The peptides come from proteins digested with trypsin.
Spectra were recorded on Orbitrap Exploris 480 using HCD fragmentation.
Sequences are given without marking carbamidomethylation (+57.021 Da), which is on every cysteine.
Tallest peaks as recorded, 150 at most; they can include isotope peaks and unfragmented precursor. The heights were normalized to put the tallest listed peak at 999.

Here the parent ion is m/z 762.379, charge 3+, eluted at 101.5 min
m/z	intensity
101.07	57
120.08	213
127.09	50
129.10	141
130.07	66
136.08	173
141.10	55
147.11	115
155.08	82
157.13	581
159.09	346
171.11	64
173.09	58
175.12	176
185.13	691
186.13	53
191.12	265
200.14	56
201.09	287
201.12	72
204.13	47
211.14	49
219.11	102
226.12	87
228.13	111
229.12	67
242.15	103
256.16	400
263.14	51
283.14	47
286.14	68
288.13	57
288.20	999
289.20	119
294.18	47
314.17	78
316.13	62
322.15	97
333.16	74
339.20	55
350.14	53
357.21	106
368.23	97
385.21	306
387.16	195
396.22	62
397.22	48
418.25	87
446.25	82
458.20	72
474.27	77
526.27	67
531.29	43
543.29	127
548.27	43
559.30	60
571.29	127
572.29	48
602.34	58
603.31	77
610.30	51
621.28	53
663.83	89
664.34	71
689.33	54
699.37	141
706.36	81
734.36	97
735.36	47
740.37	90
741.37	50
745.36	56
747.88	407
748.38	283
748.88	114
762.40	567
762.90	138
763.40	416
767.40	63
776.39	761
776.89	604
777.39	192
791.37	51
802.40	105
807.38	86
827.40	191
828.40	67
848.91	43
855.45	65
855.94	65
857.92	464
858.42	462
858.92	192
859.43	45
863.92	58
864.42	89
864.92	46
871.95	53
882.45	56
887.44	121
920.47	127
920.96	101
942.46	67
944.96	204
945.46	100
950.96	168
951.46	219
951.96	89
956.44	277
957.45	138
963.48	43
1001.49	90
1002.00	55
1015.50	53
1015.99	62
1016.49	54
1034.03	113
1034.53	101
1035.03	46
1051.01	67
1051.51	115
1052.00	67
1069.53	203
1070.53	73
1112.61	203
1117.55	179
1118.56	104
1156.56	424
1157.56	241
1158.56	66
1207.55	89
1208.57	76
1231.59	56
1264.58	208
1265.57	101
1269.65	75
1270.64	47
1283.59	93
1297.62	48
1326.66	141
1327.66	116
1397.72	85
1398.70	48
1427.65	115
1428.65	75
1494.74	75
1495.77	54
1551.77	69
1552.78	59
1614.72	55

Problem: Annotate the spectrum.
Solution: y1 +R = 175.12; y2 +I = 288.20; y4 +AD = 474.27; y5 +E = 603.31; y6 +H = 740.37; y7 +S = 827.40; y8 +E = 956.44; y9 +I = 1069.53; y10 +S = 1156.56; y11 +L = 1269.65; y12 +G = 1326.66; y12++ = 663.83; y14 +PA = 1494.74; y14++ = 747.88; y15 +G = 1551.77; y15++ = 776.39; y16++ +Y = 857.92; y17++ +W = 950.96; y19++ +AE = 1051.01; b2 +AL = 185.13; b3 +A = 256.16; b4 +E = 385.21; b5 +W = 571.29; b6 +Y = 734.36; b7 +G = 791.37; y9-H2O = 1051.51; y9-H2O++ = 526.27; y16-H2O++ = 848.91; y17-NH3++ = 942.46; a2 = 157.13; a4 = 357.21; a5 = 543.29; a6 = 706.36; internal GP-CO = 127.09; internal GP = 155.08; internal GL = 171.11; internal AE-CO = 173.09; internal AE = 201.09; internal LS = 201.12; internal GPA = 226.12; internal DI = 229.12; internal AGL = 242.15; internal GPAG = 283.14; internal EW-CO = 288.13; internal LAE = 314.17; internal EW = 316.13; internal PAGL = 339.20; internal AEW = 387.16; imm. Y = 136.08; imm. W = 159.09; b2 M+1 = 186.13; y2 M+1 = 289.20; b5 M+1 = 572.29; y12++ M+1 = 664.34; b6 M+1 = 735.36; y6 M+1 = 741.37; y14++ M+1 = 748.38; y14++ M+2 = 748.88; y15++ M+1 = 776.89; y15++ M+2 = 777.39; y7 M+1 = 828.40; y16++ M+1 = 858.42; y16++ M+2 = 858.92; y16++ M+3 = 859.43; y17++ M+1 = 951.46; y17++ M+2 = 951.96; y8 M+1 = 957.45; y9 M+1 = 1070.53; y10 M+1 = 1157.56; y10 M+2 = 1158.56; y11 M+1 = 1270.64; y12 M+1 = 1327.66; y15 M+1 = 1552.78

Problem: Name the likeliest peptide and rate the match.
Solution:
1) ALAEWYGPAGLSIESHEADIR (0.99)

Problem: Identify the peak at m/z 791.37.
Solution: The signal at m/z 791.37 corresponds to b7, namely the first 7 residues (ALAEWYG), charge 1+.